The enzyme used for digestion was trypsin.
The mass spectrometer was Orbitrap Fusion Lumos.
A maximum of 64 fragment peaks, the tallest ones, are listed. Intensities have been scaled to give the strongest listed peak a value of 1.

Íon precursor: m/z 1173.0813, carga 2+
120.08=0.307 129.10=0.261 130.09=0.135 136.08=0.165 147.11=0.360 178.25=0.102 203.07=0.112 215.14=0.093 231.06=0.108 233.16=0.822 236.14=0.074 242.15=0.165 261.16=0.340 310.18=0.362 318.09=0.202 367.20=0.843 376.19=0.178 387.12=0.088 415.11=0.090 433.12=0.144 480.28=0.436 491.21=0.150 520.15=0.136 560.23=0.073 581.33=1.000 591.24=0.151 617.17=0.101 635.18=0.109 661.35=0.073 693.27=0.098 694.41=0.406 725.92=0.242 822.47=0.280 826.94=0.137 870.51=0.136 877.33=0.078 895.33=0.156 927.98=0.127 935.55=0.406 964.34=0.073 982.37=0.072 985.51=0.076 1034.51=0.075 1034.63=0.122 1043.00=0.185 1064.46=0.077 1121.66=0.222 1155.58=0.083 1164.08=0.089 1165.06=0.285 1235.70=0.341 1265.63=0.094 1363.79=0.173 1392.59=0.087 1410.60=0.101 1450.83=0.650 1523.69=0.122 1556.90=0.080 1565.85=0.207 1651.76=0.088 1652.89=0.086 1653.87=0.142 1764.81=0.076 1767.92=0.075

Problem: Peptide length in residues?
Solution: 21 amino acid residues.

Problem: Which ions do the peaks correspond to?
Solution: 147.11 y1; 310.18 y2; 367.20 y3; 480.28 y4; 581.33 y5; 694.41 y6; 822.47 y7; 935.55 y8; 1034.63 y9; 1121.66 y10; 1235.70 y11; 1363.79 y12; 1450.83 y13; 725.92 y13^2; 1565.85 y14; 1652.89 y15; 826.94 y15^2; 1767.92 y16; 927.98 y17^2; 1043.00 y19^2; 261.16 b2; 376.19 b3; 491.21 b4; 693.27 b6; 895.33 b8; 982.37 b9; 1410.60 b13; 1523.69 b14; 1651.76 b15; 129.10 y1-18; 130.09 y1-17; 560.23 b5-18; 877.33 b8-18; 1392.59 b13-18; 233.16 a2; 1164.08 prec-18^2; 203.07 int. DS; 215.14 int. IT; 231.06 int. DD; 242.15 int. LQ; 318.09 int. DDS; 433.12 int. DDSD; 120.08 immonium F; 136.08 immonium Y

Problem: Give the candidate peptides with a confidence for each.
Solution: FIDDSDSN(+0.98)SKNSVLQITLGYK
How sure: 99%

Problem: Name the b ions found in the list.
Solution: b2, b3, b4, b6, b8, b9, b13, b14 and b15.

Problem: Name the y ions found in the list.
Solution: y1, y2, y3, y4, y5, y6, y7, y8, y9, y10, y11, y12, y13, y14, y15, y16, y17 and y19.

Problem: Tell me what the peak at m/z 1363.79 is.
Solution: The ion observed at m/z 1363.79 is y12. It represents the last 12 residues (KNSVLQITLGYK), charge 1+.